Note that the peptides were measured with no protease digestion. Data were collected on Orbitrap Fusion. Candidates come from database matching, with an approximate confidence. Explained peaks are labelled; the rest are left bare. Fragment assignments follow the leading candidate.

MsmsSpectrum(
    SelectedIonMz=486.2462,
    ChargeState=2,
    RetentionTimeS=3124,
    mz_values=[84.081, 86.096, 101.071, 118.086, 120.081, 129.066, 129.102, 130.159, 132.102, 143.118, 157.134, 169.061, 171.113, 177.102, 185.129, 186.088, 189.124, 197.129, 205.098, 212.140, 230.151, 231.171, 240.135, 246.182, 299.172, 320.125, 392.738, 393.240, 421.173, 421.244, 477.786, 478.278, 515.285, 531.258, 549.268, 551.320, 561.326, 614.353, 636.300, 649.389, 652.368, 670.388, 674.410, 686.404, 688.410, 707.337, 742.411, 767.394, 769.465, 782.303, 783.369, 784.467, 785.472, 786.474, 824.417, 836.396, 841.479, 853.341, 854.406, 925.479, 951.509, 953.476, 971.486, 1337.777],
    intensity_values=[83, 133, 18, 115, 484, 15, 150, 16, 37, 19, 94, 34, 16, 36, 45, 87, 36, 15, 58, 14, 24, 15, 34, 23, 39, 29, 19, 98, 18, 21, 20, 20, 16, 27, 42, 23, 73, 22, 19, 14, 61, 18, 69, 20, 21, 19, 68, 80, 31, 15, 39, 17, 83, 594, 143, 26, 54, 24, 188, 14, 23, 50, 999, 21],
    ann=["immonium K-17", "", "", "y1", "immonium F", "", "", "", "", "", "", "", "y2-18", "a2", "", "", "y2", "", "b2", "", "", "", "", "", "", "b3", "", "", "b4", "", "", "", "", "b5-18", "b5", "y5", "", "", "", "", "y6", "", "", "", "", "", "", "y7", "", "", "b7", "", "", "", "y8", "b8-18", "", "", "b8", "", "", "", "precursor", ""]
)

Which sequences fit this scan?
1. FGDTKFSAV, 99%

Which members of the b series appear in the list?
b2, b3, b4, b5, b7 and b8.

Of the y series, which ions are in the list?
y1, y2, y5, y6, y7 and y8.

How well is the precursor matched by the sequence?
The calculated value is m/z 486.2453, and the resulting error is +1.9 ppm.